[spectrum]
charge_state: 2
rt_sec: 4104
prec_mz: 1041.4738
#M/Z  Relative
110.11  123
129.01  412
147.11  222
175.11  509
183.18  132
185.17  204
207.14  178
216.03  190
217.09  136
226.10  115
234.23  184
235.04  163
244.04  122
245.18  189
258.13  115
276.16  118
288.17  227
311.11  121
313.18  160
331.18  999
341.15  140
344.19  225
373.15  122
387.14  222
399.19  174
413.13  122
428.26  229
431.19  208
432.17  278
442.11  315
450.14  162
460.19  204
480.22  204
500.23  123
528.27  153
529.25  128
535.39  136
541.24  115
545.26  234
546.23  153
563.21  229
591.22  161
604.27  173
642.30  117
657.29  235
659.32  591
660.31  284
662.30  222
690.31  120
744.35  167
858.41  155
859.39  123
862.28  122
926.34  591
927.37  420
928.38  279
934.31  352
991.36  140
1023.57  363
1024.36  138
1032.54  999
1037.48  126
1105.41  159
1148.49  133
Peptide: SFNTLIDWNSC(+57.02)SPEQQR (0.99)
Monoisotopic mass: 2080.9273 Da; Error: +2.8 ppm; Cleavages seen: 8 of 16; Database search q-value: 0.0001; Measured neutral mass: 2080.933 Da; Order not fixed by the main ion series: S1-T4, I6-W8, S10-C11, P13-E14
Labelled peaks: 175.11 [y1+] | 207.14 [a2+] | 331.18 [b3-H2O+] | 413.13 [y3-H2O+] | 431.19 [y3+] | 432.17 [b4-H2O+] | 450.14 [b4+] | 535.39 [a5+] | 545.26 [b5-H2O+] | 563.21 [b5+] | 657.29 [y5+] | 659.32 [b6-NH3+] | 660.31 [b6-NH3+ iso1] | 744.35 [y6+] | 991.36 [y8+] | 1032.54 [parent-H2O++] | 1105.41 [y9+]

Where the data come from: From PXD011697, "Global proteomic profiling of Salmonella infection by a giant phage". Organism: Salmonella phage SPN3US. Cleavage enzyme: trypsin. MS instrument: Orbitrap Fusion Lumos. Fragment masses are of low resolution, good to about 0.5 m/z.